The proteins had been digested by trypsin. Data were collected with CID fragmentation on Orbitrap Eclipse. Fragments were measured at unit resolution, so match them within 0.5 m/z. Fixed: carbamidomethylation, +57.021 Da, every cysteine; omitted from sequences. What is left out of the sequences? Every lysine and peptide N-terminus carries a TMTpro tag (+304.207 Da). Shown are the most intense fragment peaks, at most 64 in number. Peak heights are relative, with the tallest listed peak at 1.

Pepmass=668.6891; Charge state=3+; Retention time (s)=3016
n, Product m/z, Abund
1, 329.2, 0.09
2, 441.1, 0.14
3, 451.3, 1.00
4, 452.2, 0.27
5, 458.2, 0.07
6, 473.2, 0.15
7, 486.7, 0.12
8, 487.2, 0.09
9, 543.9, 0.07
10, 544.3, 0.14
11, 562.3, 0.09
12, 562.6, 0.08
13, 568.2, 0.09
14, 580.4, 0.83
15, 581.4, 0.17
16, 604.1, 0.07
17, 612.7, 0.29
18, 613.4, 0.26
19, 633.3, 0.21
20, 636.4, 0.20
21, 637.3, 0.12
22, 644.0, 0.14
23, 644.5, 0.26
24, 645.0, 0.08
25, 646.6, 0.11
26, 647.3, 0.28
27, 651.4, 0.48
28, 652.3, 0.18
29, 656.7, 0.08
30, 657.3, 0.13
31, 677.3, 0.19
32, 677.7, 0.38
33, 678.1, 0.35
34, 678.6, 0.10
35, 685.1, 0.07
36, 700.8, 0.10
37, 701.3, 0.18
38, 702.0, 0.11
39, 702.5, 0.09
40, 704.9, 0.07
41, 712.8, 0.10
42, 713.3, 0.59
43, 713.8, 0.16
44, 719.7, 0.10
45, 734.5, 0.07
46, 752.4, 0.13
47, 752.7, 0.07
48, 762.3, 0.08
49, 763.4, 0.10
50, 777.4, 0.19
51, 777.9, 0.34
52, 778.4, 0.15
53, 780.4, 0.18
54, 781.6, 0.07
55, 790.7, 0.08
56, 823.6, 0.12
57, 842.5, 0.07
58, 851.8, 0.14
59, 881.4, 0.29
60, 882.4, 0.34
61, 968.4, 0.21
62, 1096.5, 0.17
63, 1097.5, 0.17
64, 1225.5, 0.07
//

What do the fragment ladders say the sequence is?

The neutral mass is 2003.045 Da for the 3+ precursor at m/z 668.6891.

y series, read from the C-terminus, starting from water plus a proton (19.018):
y1 451.3: +432.3 = K(+304.21)
y2 580.4: +129.1 = E
y3 651.4: +71.0 = A
y4 780.4: +129.0 = E
Mass difference, last y ion to MH+: 1223.7 = a gap (residues unknown)

b series, N-terminal end first, starting from the mass of a proton (1.007):
b? 633.3: +632.3 = a gap (residues unknown)
b? 734.5: +101.2 = T
b? 881.4: +146.9 = F
b? 968.4: +87.0 = S
b? 1096.5: +128.1 = Q

b 1096.5 plus y 780.4 differs from the neutral mass plus two protons by 128.2 = Q

Result: (632.3 Da)TFSQQEAEK, incomplete where a mass is shown.

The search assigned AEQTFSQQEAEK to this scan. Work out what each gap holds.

632.3 = [+304.2071]-AEQ (calculated 632.345)
Peptide mass: 2003.046 Da (calculated).

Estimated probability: 99%
Identified fragments: y1 = 451.3, y2 = 580.4, b10^2 = 713.3, y3 = 651.4, b9^2 = 677.7, b11^2 = 777.9, b5 = 881.4, b8^2 = 612.7, y1 isotope = 452.2, b6 = 968.4, b3 = 633.3, y4 = 780.4, y3 isotope = 652.3, y2 isotope = 581.4, b7 = 1096.5, b2-H2O = 487.2, y7^2 or y2-H2O = 562.3, y4-H2O = 762.3, b4 = 734.5